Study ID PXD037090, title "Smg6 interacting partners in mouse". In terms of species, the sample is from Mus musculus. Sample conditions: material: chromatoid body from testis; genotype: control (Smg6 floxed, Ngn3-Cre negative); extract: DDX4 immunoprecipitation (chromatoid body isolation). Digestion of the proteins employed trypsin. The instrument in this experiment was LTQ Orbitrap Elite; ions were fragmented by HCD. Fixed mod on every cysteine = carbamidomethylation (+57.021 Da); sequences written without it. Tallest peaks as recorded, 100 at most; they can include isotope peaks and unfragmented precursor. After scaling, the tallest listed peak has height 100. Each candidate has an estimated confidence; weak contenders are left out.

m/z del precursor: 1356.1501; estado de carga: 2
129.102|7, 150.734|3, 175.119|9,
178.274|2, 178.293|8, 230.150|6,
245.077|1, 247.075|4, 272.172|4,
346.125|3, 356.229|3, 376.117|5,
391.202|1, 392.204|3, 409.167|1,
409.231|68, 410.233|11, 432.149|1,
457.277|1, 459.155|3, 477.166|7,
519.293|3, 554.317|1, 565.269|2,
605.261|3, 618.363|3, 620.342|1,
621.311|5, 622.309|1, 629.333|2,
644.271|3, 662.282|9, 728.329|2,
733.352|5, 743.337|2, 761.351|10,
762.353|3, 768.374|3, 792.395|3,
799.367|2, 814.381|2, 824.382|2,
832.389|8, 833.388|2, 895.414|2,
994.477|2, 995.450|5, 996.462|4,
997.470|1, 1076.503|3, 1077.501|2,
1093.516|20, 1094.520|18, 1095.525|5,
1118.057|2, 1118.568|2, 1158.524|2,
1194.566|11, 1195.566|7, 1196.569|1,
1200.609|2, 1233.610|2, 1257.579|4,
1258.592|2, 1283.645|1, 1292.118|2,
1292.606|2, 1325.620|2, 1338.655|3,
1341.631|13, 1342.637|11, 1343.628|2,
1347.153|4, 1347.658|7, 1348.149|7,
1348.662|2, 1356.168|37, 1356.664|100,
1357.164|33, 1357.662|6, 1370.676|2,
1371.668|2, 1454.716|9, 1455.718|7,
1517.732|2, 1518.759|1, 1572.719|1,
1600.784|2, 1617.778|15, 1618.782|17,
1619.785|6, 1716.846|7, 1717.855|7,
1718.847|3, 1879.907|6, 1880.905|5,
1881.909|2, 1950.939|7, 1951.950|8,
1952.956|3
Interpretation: MDETKGVAYVYLFTPNNFPDPHR, probability 99%
Modified residues: none
Theoretical neutral mass: 2710.2850 Da
Share of listed intensity explained: 62%
Cleavages seen: 17 of 22
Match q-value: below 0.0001
Source protein: Tudor domain-containing protein 7 (Tdrd7, Q8K1H1)
Location: 796-818
Protein's organism: Mus musculus
Neutral mass: 2710.286 Da
Residues the ladder does not order: M1-D2, P15-N17, P19-D20, P21-H22
Labelled peaks: 409.231 y3, 1093.516 y9, 1094.520 y9 isotope, 1618.782 b14, 1617.778 y13, 1341.631 y11, 1194.566 y10, 1342.637 y11 isotope, 410.233 y3 isotope, 761.351 b7, 175.119 y1, 1454.716 y12, 662.282 b6, 1951.950 y16 isotope, 832.389 b8, 1716.846 y14, 1455.718 y12 isotope, 1347.658 precursor-H2O²⁺ isotope, 1717.855 y14 isotope, 1195.566 y10 isotope, 477.166 b4, 1950.939 y16, 1348.149 precursor-H2O²⁺ 2nd isotope, 230.150 internal TK, 1879.907 y15, 1619.785 b14 isotope, 1880.905 y15 isotope, 376.117 b3, 1095.525 y9 2nd isotope, 621.311 y5, 733.352 a7, 995.450 b9, 1257.579 b11, 247.075 b2, 1347.153 precursor-H2O²⁺, 996.462 b9 isotope, 459.155 b4-H2O, 1076.503 b10-H2O, 605.261 b5, 644.271 b6-H2O, 762.353 b7 isotope, 392.204 y3-NH3, 356.229 internal KGVA, 1952.956 y16 2nd isotope, 346.125 internal DET, 768.374 y6, 1718.847 y14 2nd isotope, 743.337 b7-H2O, 1881.909 y15 2nd isotope, 1600.784 b14-H2O, 1077.501 b10-H2O isotope, 1371.668 b12 isotope, 1258.592 b11 isotope, 1370.676 b12, 833.388 b8 isotope, 814.381 b8-H2O, 1517.732 b13, 1348.662 precursor-H2O²⁺ 3rd isotope, 622.309 y5 isotope, 997.470 b9 2nd isotope, 245.077 internal DE, 1196.569 y10 2nd isotope